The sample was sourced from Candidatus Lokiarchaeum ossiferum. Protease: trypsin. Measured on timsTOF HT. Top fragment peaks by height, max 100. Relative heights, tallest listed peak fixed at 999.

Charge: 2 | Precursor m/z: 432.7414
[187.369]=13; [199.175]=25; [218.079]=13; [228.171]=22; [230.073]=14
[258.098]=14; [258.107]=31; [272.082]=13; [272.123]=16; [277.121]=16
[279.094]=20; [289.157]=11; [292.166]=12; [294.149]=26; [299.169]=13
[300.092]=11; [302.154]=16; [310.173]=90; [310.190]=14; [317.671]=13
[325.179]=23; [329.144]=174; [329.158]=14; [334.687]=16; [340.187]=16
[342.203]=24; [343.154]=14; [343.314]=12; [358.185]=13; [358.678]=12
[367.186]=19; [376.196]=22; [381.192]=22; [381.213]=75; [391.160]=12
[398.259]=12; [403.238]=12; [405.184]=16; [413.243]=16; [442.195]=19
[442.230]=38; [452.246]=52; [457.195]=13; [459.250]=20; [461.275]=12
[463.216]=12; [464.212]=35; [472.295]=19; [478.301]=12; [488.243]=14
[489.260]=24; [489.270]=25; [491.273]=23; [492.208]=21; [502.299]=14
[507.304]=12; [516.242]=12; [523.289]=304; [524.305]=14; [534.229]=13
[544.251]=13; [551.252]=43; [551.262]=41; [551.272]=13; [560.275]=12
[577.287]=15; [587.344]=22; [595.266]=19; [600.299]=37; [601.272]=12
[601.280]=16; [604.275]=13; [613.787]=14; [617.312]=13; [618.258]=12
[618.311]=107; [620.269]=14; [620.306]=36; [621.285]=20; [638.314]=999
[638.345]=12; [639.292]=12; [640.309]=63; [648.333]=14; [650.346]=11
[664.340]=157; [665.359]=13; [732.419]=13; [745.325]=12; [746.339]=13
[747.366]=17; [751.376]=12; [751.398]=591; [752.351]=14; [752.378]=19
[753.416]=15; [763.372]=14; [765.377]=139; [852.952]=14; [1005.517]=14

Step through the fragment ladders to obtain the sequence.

Precursor m/z = 432.7414, charge = 2+, neutral mass = 863.468 Da.

y ions: C-terminus first, starting mass water plus a proton (19.018):
y2 310.173: +291.155 = tentatively K + Y, order unknown
y3 381.213: +71.040 = A
y4 452.246: +71.033 = A
y5 523.289: +71.043 = A
y6 638.314: +115.025 = D
y7 751.398: +113.084 = L/I
Whole peptide (MH+) minus the last y ion: 113.08 = L/I

Here is the b series, read from the N-terminus and starting from a proton (1.007):
b? 342.203: +341.196 = a gap of unknown composition
b? 413.243: +71.040 = A

Sequence with mass gaps: LLDAAA<gap 291.155>. Leu and Ile weigh the same, so both are written L.

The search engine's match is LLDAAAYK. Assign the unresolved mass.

291.155: YK, 291.158 by calculation
Peptide mass: 863.475 Da (calculated).

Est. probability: 0.99
Explained peaks: 258.107 int(DAA); 292.166 y(2)-H2O; 310.173 y(2); 329.144 int(DAAA); 342.203 b(3); 376.196 y(7)++; 381.213 y(3); 413.243 b(4); 452.246 y(4); 523.289 y(5); 620.306 y(6)-H2O; 621.285 y(6)-NH3; 638.314 y(6); 751.398 y(7)